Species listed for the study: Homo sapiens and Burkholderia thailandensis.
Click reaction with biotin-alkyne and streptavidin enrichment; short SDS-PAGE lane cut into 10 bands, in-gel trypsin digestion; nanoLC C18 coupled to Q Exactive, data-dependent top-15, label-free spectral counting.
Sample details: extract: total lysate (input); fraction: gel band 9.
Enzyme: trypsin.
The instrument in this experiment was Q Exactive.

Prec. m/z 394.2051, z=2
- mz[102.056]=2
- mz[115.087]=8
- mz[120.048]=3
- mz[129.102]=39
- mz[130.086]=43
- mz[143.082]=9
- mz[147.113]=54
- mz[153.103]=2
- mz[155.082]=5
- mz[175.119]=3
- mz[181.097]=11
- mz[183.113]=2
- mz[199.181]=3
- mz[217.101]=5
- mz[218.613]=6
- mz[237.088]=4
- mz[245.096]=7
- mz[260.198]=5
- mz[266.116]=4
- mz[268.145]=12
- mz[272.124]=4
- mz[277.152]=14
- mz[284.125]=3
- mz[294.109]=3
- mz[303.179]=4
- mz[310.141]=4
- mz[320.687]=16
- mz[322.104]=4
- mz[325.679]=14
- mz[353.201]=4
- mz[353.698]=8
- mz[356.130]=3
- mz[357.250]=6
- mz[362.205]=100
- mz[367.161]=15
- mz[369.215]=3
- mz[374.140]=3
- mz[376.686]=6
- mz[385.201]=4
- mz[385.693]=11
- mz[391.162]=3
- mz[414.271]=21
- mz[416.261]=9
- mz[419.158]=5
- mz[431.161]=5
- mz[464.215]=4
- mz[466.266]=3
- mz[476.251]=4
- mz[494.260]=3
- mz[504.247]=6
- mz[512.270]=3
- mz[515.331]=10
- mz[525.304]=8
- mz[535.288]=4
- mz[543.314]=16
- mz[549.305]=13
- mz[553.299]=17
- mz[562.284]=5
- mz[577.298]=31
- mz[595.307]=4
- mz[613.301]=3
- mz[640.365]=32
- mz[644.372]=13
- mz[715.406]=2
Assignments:
- imm. E, 102.056
- a1, 120.048
- y1-H2O, 129.102
- y1-NH3, 130.086
- y1, 147.113
- b2-CH4SO, 181.097
- a2, 217.101
- b2, 245.096
- y2, 260.198
- int PEG-H2O, 266.116
- int PEG, 284.125
- b3-CH4SO, 310.141
- y6(2+), 320.687
- b3-H2O, 356.130
- y3, 357.250
- p-CH4SO(2+), 362.205
- b4-CH4SO, 367.161
- b3, 374.140
- p-H2O(2+), 385.201
- p-NH3(2+), 385.693
- y4, 414.271
- b4, 431.161
- b5-CH4SO, 464.215
- int PEGPL, 494.260
- y5-H2O, 525.304
- y5, 543.314
- b6-CH4SO, 577.298
- y6, 640.365
Proposed peptides:
* M[+15.9949]PEGPLK (99%)
Modified residues: oxidation on M1
Theoretical neutral mass: 786.3946 Da
Error: +1.4 ppm
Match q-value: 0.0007
Organism: Burkholderia thailandensis
Neutral mass: 786.396 Da